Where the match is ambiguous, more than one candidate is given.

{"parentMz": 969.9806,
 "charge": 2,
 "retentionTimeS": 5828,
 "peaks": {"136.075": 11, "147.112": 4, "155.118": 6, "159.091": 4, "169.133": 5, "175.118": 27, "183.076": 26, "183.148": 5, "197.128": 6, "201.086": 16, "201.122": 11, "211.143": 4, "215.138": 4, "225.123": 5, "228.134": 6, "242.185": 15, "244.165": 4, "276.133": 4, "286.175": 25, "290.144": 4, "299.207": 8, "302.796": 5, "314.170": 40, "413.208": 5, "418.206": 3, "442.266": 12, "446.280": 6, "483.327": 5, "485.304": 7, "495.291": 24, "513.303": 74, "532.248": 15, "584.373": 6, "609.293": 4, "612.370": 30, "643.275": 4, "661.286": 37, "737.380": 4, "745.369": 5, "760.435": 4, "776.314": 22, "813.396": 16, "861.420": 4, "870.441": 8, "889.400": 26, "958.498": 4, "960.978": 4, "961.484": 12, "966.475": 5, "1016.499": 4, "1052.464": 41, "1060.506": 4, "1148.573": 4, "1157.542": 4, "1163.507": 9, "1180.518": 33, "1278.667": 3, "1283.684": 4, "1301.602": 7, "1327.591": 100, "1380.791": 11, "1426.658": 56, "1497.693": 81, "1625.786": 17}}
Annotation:
136.075,imm Y
175.118,y1+
183.076,b2-H2O+
201.086,b2+
242.185,internal LK
276.133,internal FQ
286.175,a3+
290.144,y2+
299.207,internal KAV
314.170,b3+
418.206,y3+
442.266,b4+
485.304,a5+
495.291,b5-H2O+
513.303,b5+
532.248,y4+
584.373,a6+
612.370,b6+
643.275,y5-H2O+
661.286,y5+
776.314,y6+
813.396,y13++
861.420,y14-NH3++
889.400,y7+
960.978,p-H2O++
1052.464,y8+
1163.507,y9-NH3+
1180.518,y9+
1278.667,b11+
1327.591,y10+
1426.658,y11+
1497.693,y12+
1625.786,y13+
First choice: [+42.0106]-SALKAVFQYIDENQDR
Confidence in the match: 0.99
Modified residues: acetylation on the N-terminus | Molecular formula: C85H131N23O29 | Error: -0.9 ppm | Intensity explained: 83% | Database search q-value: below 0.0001 | Order not fixed by the main ion series: S1-A2

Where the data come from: Organism of origin: Mus musculus. Sample details: strain: C57BL/6; material: jejunum enterocytes. Peptides were generated by digestion with trypsin. Note that fragmentation was by HCD.